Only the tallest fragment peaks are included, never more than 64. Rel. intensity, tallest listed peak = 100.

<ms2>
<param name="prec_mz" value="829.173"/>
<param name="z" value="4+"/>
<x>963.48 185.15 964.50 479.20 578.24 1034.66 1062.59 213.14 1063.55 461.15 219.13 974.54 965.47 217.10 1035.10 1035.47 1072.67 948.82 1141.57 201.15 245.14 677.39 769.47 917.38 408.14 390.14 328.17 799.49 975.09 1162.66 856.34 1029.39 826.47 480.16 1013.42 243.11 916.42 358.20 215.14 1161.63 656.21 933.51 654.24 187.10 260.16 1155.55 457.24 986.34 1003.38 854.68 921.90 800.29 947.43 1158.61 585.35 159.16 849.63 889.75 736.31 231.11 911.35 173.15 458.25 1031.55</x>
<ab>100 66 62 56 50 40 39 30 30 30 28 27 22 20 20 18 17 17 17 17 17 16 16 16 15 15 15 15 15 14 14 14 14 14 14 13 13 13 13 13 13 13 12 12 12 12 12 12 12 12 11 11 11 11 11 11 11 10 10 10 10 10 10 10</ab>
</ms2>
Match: VLDELTLSKTD[Methyl]LEMQIESLNEELAYM[Oxidation]KK [10%]; or VLDELTLSKTDLE[Methyl]MQIESLNEELAYM[Oxidation]KK [10%]; or VLDELTLSKTDLEMQIESLNE[Methyl]ELAYM[Oxidation]KK [5%]; or VLDELTLSKTDLEMQIESLNEE[Methyl]LAYM[Oxidation]KK [5%]; or other [70%]
The site of the modification is ambiguous.
Fragment ions (best match):
585.35,y(4)
656.21,y(5)
769.47,y(6)
1141.57,y(9)
856.34,y(14) 2+
921.90,y(15) 2+
1034.66,y(26) 3+
213.14,b(2)
328.17,b(3)
457.24,b(4)
185.15,a(2)
1072.67,a(10) or y(27) 3+

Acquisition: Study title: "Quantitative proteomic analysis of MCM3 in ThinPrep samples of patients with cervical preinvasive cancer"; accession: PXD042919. The sample comes from Homo sapiens. The sample: material: cervical cytology cells (ThinPrep liquid-based sample); method: Orbitrap Fusion, DDA. Proteins were cut into peptides with trypsin. Fragment m/z values are accurate only to about 0.5.